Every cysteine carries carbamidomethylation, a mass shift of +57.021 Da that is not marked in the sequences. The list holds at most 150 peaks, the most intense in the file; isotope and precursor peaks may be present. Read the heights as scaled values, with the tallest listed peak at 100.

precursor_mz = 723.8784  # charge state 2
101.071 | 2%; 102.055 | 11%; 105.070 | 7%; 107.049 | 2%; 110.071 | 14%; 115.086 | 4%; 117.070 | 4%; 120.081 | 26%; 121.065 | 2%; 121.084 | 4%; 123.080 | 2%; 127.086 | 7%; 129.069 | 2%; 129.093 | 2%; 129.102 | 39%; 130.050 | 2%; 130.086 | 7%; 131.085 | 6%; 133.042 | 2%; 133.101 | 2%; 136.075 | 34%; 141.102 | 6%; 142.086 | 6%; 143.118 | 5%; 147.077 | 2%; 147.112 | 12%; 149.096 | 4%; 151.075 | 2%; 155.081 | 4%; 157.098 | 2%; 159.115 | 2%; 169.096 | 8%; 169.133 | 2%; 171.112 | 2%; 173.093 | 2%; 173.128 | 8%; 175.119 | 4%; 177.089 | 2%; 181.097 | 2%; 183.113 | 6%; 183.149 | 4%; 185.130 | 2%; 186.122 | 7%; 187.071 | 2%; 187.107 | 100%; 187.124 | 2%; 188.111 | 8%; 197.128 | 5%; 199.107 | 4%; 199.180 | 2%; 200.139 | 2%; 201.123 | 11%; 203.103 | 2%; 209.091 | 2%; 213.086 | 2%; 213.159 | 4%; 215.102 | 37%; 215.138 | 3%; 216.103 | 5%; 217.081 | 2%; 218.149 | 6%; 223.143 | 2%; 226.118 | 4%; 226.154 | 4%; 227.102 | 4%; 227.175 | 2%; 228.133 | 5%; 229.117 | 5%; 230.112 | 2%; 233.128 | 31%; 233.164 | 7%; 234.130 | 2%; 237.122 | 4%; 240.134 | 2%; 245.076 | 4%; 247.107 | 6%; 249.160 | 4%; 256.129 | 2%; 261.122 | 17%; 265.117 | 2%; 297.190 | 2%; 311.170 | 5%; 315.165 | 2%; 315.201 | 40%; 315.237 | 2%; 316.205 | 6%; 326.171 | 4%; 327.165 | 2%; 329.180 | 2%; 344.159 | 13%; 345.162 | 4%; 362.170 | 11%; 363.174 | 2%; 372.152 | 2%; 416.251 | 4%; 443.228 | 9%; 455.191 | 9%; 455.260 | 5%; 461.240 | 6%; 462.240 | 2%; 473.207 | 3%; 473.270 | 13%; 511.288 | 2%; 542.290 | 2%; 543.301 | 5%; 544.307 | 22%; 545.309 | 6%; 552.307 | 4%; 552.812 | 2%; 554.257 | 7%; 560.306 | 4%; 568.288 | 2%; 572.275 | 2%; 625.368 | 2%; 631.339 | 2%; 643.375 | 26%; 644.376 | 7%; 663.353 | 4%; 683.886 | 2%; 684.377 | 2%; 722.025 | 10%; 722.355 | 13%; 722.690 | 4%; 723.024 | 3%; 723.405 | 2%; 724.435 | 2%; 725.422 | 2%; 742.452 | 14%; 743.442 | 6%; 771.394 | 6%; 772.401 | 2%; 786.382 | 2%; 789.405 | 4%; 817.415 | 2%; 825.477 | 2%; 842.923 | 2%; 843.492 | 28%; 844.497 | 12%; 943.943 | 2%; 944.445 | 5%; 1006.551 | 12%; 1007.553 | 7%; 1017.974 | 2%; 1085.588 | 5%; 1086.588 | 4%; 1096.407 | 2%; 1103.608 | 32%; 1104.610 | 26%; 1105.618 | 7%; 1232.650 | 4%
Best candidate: DVEPYTVVAGTPAK - 0.99
PTMs: none
Theoretical neutral mass: 1445.7402 Da
Precursor mass error: +1.4 ppm
Intensity explained: 68%
Backbone bonds with an ion: 11 of 13
From protein: 2,3,4,5-tetrahydropyridine-2,6-dicarboxylate N-acetyltransferase (dapH, O34981)
Protein's organism: Bacillus subtilis
Observed mass: 1445.742 Da
What each peak is:
ion	m/z
y1 +K	147.112
y2 +A	218.149
y3 +P	315.201
y4 +T	416.251
y5 +G	473.270
y6 +A	544.307
y7 +V	643.375
y9 +TV	843.492
y10 +Y	1006.551
y11 +P	1103.608
y11++	552.307
y12 +E	1232.650
b2 +DV	215.102
y1-H2O	129.102
y1-NH3	130.086
y2-H2O	200.139
y2-NH3	201.123
y3-H2O	297.190
y5-H2O	455.260
y7-H2O	625.368
y9-H2O	825.477
y11-H2O	1085.588
y11-H2O++	543.301
a2	187.107
PA-CO internal	141.102
VA-CO internal	143.118
PA internal	169.096
VA internal	171.112
TP-H2O internal	181.097
TP internal	199.107
EP-H2O internal	209.091
EP internal	227.102
VAG internal	228.133
VE internal	229.117
AGT internal	230.112
PY-CO internal	233.128
YT-CO internal	237.122
YT-H2O internal	247.107
GTP internal	256.129
PY internal	261.122
YT internal	265.117
VEP internal	326.171
AGTP internal	327.165
VAGT internal	329.180
PYT-H2O internal	344.159
PYT internal	362.170
PYTV internal	461.240
PYTVV internal	560.306
PYTVVA internal	631.339
Imm-E	102.055
Imm-Y	136.075
a2 isotope	188.111
b2 isotope	216.103
PY-CO internal isotope	234.130
y3 isotope	316.205
PYT-H2O internal isotope	345.162
PYT internal isotope	363.174
PYTV internal isotope	462.240
y6 isotope	545.309
y11++ isotope	552.812
y7 isotope	644.376
y9 isotope	844.497
y10 isotope	1007.553
y11-H2O isotope	1086.588
y11 isotope	1104.610
y11 2nd isotope	1105.618

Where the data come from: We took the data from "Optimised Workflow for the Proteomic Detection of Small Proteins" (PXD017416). The sample material stems from Bacillus subtilis subsp. subtilis str. 168. Sample conditions: strain: 168 trp+; material: cells (intracellular proteins); extract: Lys-C digest; method: Q Exactive, HCD. These are HCD spectra.